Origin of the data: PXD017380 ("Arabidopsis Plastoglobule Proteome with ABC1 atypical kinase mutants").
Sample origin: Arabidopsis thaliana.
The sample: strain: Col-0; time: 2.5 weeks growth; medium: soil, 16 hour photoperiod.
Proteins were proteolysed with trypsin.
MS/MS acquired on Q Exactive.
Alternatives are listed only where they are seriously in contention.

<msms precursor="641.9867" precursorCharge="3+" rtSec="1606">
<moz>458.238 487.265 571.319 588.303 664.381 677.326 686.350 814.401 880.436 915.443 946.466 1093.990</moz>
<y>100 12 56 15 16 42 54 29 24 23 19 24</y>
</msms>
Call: IKH(cam)DIDTETQDIPDAR
Confidence: long shot
Competing matches: IK(cam)HDIDTETQDIPDAR [long shot]
Peak assignments under the best match: y4 (458.238), y5 (571.319), y6 (686.350), b11 2+ (677.326), y7 (814.401), b7 (880.436), y8 (915.443), b5 (664.381)